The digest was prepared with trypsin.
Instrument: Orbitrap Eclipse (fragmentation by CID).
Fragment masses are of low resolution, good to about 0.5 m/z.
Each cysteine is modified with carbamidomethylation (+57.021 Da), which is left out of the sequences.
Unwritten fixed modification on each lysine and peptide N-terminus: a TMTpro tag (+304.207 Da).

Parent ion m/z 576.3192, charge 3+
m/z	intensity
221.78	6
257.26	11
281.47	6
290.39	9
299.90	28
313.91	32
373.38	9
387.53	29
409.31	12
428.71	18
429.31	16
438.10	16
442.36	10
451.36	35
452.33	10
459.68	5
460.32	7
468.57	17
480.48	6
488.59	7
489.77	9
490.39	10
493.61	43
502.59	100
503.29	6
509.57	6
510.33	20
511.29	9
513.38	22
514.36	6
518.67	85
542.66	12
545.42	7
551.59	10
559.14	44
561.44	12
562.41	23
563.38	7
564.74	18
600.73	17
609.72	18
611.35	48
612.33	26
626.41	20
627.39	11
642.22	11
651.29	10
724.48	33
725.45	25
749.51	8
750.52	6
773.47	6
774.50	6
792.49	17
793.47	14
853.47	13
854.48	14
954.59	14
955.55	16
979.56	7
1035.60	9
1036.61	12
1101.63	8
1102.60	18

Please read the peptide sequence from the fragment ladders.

The precursor sits at m/z 576.3192 with charge 3+, so the neutral mass is 1725.936 Da.

The y ions, taken from the C-terminus, build up from water plus a proton (19.018):
y ion 409.31: +390.29 = unidentified residues
y ion 510.33: +101.02 = T
y ion 611.35: +101.02 = T
y ion 724.48: +113.13 = L/I
y ion 853.47: +128.99 = E
y ion 954.59: +101.12 = T
y ion 1101.63: +147.04 = F
Delta mass, final y ion to intact peptide (MH+): 625.31 = unidentified residues

b ladder, starting at 1.007 for a proton, read from the N-terminus:
b1 442.36: +441.35 = H with the terminal +304.21
b2 513.38: +71.02 = A
b3 626.41: +113.03 = L/I
b4 773.47: +147.06 = F

So far the sequence reads HALFTELTT[390.29 Da], with masses in place of the unread parts. I and L are not distinguished.

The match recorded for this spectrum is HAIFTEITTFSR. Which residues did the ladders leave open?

390.29 Da is FSR, whose residues add up to 390.202.
Total: 1725.937 Da calculated, 1725.936 Da from the precursor.

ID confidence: very high
Peak labels: 409.31 y3; 510.33 y4; 611.35 y5; 724.48 y6; 853.47 y7; 954.59 y8; 1101.63 y9; 551.59 y9++; 442.36 b1; 221.78 b1++; 513.38 b2; 257.26 b2++; 626.41 b3; 313.91 b3++; 773.47 b4; 387.53 b4++; 438.10 b5++; 502.59 b6++; 559.14 b7++; 609.72 b8++; 493.61 b6-H2O++; 511.29 y4 isotope; 514.36 b2 isotope